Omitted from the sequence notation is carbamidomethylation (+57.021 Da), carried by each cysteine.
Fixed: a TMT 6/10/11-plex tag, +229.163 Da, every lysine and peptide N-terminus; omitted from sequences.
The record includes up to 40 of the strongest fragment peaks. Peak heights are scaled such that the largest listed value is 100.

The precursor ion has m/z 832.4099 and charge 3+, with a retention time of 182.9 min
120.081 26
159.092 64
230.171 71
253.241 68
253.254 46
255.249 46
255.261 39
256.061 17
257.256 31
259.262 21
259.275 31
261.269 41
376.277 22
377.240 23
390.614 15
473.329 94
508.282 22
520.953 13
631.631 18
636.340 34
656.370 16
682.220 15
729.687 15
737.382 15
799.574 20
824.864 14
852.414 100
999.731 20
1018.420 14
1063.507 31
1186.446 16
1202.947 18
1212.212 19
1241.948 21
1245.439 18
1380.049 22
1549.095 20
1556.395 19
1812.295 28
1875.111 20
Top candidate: FMQTDPNWSNFFYDPK 99%
Monoisotopic mass: 2494.2033 Da; Mass error: +1.8 ppm; Matched intensity: 42%; Backbone bonds with an ion: 8 of 15; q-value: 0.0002; Stretches of unproven order: P6-N7, W8-D14
Fragment assignments:
immonium F	120.081
immonium W	159.092
whole tag	230.171
y(1)	376.277
b(1)	377.240
y(2)	473.329
b(2)	508.282
b(3)	636.340
b(4)	737.382
b(5)	852.414
b(7)	1063.507

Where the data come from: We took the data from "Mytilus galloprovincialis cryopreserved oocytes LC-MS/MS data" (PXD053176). Species sampled: Mytilus galloprovincialis. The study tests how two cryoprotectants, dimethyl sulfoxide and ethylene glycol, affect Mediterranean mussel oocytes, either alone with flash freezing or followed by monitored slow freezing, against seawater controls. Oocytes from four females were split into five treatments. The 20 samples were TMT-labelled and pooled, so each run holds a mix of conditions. Digestion enzyme: trypsin. Spectrometer: LTQ Orbitrap Elite.